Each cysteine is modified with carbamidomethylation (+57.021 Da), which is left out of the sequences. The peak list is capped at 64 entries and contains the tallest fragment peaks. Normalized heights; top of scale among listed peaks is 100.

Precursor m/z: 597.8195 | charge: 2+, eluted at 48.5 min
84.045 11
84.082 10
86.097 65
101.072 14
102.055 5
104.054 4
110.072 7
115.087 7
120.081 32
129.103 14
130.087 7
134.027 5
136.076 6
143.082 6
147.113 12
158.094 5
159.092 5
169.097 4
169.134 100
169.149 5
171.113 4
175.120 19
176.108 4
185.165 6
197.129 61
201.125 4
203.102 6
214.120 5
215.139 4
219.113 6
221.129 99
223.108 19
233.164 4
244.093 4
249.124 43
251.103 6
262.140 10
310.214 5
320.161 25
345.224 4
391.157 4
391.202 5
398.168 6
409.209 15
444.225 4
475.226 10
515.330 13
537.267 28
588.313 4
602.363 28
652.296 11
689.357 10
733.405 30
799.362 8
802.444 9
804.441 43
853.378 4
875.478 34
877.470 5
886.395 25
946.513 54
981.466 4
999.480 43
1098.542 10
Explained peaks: 175.12: y1 +R; 345.22: y3 +GI; 515.33: y5 +GL; 602.36: y6 +S; 733.41: y7 +M; 804.44: y8 +A; 875.48: y9 +A; 946.51: y10 +A; 249.12: b2 +TF; 320.16: b3 +A; 391.20: b4 +A; 158.09: y1-NH3; 444.23: b5-H2O; 221.13: a2; 115.09: internal AA-CO; 143.08: internal AA; 171.11: internal GL; 214.12: internal AAA; 219.11: internal FA; 86.10: imm. L/I; 104.05: imm. M; 120.08: imm. F
First choice: TFAAAMSGLGIR 0.99
PTMs: none
Theoretical neutral mass: 1193.6227 Da
Bonds covered: 8 of 11
From protein: Rhodanese domain-containing protein (FUG_LOCUS289738, A0A2H3GCZ0)
Position in protein: 112-123
Organism: Gibberella zeae
Order not fixed by the main ion series: T1-F2, G8-L9, G10-I11

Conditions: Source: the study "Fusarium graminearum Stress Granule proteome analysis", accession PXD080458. The sample comes from Fusarium graminearum. Recorded for this sample: extract: stress granule-enriched fraction. Proteolytic enzyme: trypsin. MS instrument: Q Exactive.